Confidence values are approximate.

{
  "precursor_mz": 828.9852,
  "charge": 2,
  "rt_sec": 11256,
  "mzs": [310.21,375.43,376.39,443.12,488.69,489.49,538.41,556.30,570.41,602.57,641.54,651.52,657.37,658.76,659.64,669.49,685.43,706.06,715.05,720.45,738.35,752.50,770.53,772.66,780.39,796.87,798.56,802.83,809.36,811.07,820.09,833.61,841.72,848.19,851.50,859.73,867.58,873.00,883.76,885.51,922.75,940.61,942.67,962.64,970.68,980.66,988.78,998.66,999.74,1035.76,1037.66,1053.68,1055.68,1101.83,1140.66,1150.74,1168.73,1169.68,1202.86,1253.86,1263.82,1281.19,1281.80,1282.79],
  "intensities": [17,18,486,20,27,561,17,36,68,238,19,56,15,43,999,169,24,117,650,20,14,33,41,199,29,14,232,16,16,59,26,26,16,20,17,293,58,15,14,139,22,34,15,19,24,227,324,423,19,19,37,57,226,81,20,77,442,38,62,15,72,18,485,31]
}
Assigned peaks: 376.39 -> y1 | 489.49 -> y2 | 602.57 -> y3 | 659.64 -> y4 | 772.66 -> y5 | 859.73 -> y6 | 988.78 -> y7 | 1101.83 -> y8 | 1202.86 -> y9 | 715.05 -> y11++ | 556.30 -> b5 | 669.49 -> b6 | 798.56 -> b7 | 885.51 -> b8 | 998.66 -> b9 | 1055.68 -> b10 | 1168.73 -> b11 | 1281.80 -> b12 | 841.72 -> y6-H2O | 706.06 -> y11-H2O++ | 538.41 -> b5-H2O | 651.52 -> b6-H2O | 867.58 -> b8-H2O | 980.66 -> b9-H2O | 1037.66 -> b10-H2O | 1150.74 -> b11-H2O | 1263.82 -> b12-H2O | 770.53 -> a7 | 1140.66 -> a11 | 820.09 -> precursor-H2O++ | 999.74 -> b9 isotope | 1169.68 -> b11 isotope | 1282.79 -> b12 isotope
Matches:
- LDPETLESLGLIK(tmt), probability 0.99
Elemental formula: C72[13C]4H130N15[15N]O24
Mass error: +0.6 ppm
Backbone bonds with an ion: 10 of 12
Protein match: THO complex subunit 2 (THOC2, Q8NI27)
Position in protein: 127-139
Precursor neutral mass: 1655.956 Da

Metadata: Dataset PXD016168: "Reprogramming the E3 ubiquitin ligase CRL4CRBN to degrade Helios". Taxonomy: Homo sapiens. The sample: run type: fraction series; strain: Jurkat; material: cells; health: T-cell acute lymphoblastic leukemia cell line; time: 4 hours; tmt channels: vehicle (DMSO) x3, ALV1 1 µM, ALV2 1 µM; fraction: 20. The proteins had been digested by trypsin. Mass spectrometer: Orbitrap Fusion Lumos. Fragmentation method: CID. The fragment scans are low resolution (about ±0.5 m/z).